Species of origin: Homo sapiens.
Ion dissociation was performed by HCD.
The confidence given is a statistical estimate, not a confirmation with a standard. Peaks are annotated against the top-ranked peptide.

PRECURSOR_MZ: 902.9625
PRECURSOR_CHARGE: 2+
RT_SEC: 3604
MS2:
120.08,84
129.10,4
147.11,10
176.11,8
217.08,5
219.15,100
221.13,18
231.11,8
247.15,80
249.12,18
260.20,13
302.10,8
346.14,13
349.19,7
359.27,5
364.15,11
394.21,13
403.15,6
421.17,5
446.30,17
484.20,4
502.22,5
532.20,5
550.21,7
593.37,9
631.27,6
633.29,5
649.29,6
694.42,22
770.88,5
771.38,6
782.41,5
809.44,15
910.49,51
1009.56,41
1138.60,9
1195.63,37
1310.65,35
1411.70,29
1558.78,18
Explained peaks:
a2: 219.15
immonium F: 120.08
b2: 247.15
y8: 910.49
y9: 1009.56
y11: 1195.63
y12: 1310.65
y13: 1411.70
y6: 694.42
int. FT: 249.12
y14: 1558.78
int. FT-CO: 221.13
y4: 446.30
y7: 809.44
y2: 260.20
int. FTD-H2O: 346.14
b3: 394.21
int. FTD: 364.15
y1: 147.11
y5: 593.37
y10: 1138.60
int. FT-H2O: 231.11
int. DGE: 302.10
y14-NH3 2+: 771.38
int. TDGE: 403.15
y3: 359.27
y14-H2O 2+: 770.88
int. FTDG: 421.17
int. TD: 217.08
y1-H2O: 129.10
Candidate: FVFTDGEVTDTFSVIK
Reliability: 0.99
Modified residues: none | Chemical formula: C84H125N17O27 | Theoretical neutral mass: 1803.8931 Da | Explained intensity: 92% | Precursor neutral mass: 1803.910 Da | Order taken from the database: F1-V2